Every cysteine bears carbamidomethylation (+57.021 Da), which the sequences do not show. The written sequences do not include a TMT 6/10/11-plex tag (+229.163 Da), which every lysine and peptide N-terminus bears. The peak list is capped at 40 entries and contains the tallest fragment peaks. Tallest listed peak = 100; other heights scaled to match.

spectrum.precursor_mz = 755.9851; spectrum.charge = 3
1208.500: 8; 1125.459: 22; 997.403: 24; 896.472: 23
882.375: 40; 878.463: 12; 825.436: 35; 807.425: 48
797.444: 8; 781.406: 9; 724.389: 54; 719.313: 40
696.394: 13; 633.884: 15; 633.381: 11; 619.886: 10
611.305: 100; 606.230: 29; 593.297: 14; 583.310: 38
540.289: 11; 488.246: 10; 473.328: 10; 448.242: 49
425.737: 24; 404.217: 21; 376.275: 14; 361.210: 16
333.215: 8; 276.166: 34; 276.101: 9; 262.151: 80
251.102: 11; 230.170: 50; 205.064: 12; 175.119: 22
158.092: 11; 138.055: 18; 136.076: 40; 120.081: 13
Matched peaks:
- y1 +R, 175.12
- y2 +S, 262.15
- b1 +M, 361.21
- b2 +S, 448.24
- b3 +Y, 611.31
- b4 +L, 724.39
- b5 +T, 825.44
- b6 +A, 896.47
- y1-NH3, 158.09
- y5-H3PO4, 606.23
- y6-H3PO4, 719.31
- y7-H3PO4, 882.38
- y8-H3PO4, 997.40
- y10-H3PO4, 1125.46
- b3-H2O, 593.30
- b5-H2O, 807.43
- b6-H2O, 878.46
- a1, 333.22
- a3, 583.31
- a4, 696.39
- a5, 797.44
- int M(ox)G, 205.06
- int SY, 251.10
- int AM(ox)G, 276.10
- immonium Y, 136.08
- tag ion, 230.17
Ranked matches:
#1 MSYLTAM(ox)GADYLS(ph)CDSR: confident, 99%
PTMs: oxidation on M7 and phosphorylation on S13
Formula: C88[13C]4H146N22[15N]O35PS3
Calculated mass: 2264.9356 Da
Bond coverage: 8 of 16
Protein: Tight junction protein 2 (TJP2, Q9UDY2)
Position in protein: 901-917
Species: Homo sapiens

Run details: The sample analysed here came from Homo sapiens. Proteolysis was carried out with trypsin. MS instrument: Q Exactive.